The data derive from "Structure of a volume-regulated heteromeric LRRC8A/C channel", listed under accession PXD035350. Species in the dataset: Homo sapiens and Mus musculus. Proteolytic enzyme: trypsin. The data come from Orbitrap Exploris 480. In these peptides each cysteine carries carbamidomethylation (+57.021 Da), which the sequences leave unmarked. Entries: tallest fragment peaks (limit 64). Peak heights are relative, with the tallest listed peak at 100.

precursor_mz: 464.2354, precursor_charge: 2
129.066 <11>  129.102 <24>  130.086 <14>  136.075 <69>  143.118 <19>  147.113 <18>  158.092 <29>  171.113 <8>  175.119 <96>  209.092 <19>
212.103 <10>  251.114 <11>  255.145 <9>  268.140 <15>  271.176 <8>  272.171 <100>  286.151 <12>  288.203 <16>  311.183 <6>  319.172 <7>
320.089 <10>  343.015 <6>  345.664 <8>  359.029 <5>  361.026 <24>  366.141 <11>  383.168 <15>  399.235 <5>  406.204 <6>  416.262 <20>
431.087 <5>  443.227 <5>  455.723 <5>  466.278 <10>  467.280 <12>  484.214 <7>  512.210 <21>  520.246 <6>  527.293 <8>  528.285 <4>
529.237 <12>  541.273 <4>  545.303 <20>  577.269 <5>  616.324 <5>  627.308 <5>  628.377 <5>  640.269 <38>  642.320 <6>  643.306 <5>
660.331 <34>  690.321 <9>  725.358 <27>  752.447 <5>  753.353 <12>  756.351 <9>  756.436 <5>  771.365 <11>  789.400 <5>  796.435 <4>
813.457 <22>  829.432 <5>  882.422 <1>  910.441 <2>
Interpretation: [Gln->pyro-Glu]-QRDEQLR
Estimated probability: 99%
PTMs: cyclisation to pyroglutamate on the N-terminus; Bonds covered: 5 of 6; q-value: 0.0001; Organism: Homo sapiens
Ion assignments:
* 158.092 = y1-NH3
* 175.119 = y1
* 251.114 = b2-NH3
* 268.140 = b2
* 271.176 = y2-NH3
* 288.203 = y2
* 366.141 = b3-NH3
* 383.168 = b3
* 399.235 = y3-NH3
* 416.262 = y3
* 455.723 = parent-NH3^2
* 484.214 = a4
* 512.210 = b4
* 527.293 = y4-H2O
* 529.237 = int(RDEQ)
* 545.303 = y4
* 640.269 = b5
* 642.320 = y5-H2O
* 643.306 = y5-NH3
* 660.331 = y5
* 725.358 = a6
* 753.353 = b6